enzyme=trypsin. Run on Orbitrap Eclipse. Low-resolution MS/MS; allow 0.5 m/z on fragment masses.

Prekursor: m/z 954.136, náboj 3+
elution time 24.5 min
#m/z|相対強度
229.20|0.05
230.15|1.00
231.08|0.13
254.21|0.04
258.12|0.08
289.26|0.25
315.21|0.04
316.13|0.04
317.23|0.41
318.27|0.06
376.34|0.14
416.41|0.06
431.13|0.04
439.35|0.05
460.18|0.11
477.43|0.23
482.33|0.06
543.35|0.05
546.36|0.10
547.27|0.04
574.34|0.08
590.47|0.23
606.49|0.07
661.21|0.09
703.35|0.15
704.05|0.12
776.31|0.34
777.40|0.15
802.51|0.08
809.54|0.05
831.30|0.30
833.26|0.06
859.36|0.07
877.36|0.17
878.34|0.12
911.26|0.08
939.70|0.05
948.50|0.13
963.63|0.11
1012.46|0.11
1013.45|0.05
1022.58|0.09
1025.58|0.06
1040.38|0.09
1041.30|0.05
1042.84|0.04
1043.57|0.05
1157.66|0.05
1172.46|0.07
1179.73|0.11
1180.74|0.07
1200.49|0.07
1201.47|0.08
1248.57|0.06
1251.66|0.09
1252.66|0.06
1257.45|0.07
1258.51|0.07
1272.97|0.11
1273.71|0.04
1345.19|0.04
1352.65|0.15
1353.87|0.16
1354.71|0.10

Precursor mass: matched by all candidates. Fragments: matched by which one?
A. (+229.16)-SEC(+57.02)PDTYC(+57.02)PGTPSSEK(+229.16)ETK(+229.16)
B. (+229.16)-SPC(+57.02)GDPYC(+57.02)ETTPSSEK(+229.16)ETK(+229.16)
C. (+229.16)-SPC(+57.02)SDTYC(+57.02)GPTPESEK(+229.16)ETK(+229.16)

C

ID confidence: 99%
Labelled peaks: 376.34 = y1; 477.43 = y2; 606.49 = y3; 963.63 = y4; 482.33 = y4^2+; 1179.73 = y6; 590.47 = y6^2+; 703.35 = y8^2+; 802.51 = y10^2+; 831.30 = y11^2+; 911.26 = y12^2+; 1272.97 = y18^2+; 317.23 = b1; 574.34 = b3; 661.21 = b4; 776.31 = b5; 877.36 = b6; 1040.38 = b7; 1200.49 = b8; 1257.45 = b9; 859.36 = b6-H2O; 289.26 = a1; 546.36 = a3; 1012.46 = a7; 948.50 = precursor-H2O^3+; 777.40 = b5 13C; 878.34 = b6 13C; 1041.30 = b7 13C; 1180.74 = y6 13C; 1258.51 = b9 13C